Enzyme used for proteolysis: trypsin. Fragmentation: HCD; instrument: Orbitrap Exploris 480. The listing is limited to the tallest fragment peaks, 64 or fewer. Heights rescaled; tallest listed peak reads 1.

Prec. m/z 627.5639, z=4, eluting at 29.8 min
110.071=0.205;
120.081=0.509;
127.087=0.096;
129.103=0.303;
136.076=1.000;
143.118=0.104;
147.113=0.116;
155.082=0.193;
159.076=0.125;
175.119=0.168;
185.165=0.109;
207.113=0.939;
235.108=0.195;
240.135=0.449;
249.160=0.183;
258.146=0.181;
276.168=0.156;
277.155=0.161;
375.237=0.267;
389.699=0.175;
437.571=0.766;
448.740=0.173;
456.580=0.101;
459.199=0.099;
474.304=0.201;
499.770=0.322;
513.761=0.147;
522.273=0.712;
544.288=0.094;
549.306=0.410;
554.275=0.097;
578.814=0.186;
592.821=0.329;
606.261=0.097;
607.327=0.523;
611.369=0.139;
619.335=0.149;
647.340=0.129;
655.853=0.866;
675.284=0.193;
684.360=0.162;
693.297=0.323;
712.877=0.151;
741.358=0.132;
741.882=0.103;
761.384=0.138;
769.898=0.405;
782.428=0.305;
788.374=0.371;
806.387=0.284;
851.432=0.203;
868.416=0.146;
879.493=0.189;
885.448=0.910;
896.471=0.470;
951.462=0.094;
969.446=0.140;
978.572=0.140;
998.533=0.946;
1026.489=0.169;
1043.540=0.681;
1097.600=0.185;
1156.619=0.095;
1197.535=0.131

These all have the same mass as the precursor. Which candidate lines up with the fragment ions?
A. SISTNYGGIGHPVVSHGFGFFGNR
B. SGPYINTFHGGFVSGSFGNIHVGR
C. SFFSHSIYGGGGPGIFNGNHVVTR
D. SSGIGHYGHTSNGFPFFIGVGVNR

C, that is, SFFSHSIYGGGGPGIFNGNHVVTR. Matched b and y ions by option: 1 for A, 3 for B, 26 for C and 1 for D.

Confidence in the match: 0.99
Fragment matches: 110.071: imm(H), 120.081: imm(F), 127.087: int(GP-CO), 136.076: imm(Y), 155.082: int(GP), 175.119: y1, 207.113: a2, 235.108: b2, 249.160: int(IY-CO), 276.168: y2, 277.155: int(IY), 375.237: y3, 437.571: y12+++, 448.740: y8++, 456.580: y13+++, 459.199: int(FSHS), 474.304: y4, 513.761: y9-NH3++, 522.273: y9++, 578.814: y10++, 606.261: b5, 607.327: y11++, 611.369: y5, 647.340: y12-NH3++, 655.853: y12++, 675.284: b6-H2O, 684.360: y13++, 693.297: b6, 712.877: y14++, 761.384: y16-NH3++, 769.898: y16++, 782.428: y7, 788.374: b7-H2O, 806.387: b7, 851.432: y17++, 896.471: y8, 969.446: b8, 1043.540: y9, 1156.619: y10, 1197.535: b12